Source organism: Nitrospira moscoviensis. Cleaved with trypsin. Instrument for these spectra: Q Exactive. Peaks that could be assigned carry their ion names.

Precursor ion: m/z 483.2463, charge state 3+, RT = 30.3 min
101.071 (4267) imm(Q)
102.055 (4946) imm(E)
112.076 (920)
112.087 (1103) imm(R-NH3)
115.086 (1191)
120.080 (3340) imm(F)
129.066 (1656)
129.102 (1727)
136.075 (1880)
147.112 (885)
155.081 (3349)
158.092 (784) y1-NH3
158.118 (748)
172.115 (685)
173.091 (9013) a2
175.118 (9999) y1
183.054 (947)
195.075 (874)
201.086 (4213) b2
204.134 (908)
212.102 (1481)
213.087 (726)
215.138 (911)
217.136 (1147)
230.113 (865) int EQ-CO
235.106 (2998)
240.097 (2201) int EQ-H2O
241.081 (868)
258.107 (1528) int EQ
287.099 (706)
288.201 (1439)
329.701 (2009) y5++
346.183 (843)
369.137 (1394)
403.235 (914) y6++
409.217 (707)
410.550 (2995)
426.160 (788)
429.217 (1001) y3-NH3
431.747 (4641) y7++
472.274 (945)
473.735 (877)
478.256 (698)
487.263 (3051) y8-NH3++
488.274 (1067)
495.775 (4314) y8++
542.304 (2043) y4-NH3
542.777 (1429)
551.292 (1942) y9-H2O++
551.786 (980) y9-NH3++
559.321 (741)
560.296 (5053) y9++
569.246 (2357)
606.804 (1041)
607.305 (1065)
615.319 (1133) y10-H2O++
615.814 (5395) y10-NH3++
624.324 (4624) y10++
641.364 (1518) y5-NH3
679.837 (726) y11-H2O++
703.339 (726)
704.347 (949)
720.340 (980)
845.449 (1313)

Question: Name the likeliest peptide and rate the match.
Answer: AEQEQGFVIRDR (confident, 99%)